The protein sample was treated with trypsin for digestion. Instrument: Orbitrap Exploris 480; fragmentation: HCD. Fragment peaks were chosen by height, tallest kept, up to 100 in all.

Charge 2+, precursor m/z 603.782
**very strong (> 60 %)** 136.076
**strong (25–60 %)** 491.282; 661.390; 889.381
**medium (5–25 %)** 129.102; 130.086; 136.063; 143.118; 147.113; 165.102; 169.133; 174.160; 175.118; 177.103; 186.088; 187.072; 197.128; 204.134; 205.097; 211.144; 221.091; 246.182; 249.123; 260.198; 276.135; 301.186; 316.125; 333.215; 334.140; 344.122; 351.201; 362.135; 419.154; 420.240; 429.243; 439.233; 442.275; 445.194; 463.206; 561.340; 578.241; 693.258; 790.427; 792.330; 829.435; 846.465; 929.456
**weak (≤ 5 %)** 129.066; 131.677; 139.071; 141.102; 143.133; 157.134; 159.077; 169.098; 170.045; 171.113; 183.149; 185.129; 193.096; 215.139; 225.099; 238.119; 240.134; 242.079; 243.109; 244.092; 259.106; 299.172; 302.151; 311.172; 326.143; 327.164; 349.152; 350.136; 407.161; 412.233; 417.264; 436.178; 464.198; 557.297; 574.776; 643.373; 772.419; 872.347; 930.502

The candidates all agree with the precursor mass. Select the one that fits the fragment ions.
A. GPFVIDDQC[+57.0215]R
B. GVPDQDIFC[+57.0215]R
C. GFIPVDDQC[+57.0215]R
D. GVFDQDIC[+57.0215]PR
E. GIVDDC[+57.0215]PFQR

Choose C, GFIPVDDQC[+57.0215]R. How many b and y ions does each candidate match? 5 for A, 1 for B, 7 for C, 1 for D and 2 for E.

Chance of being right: 99%
Ions assigned: {"889.381": "y7+", "693.258": "y5+", "175.118": "y1+", "792.330": "y6+", "177.103": "a2+", "205.097": "b2+", "445.194": "y7++", "463.206": "y3+", "872.347": "y7-NH3+"}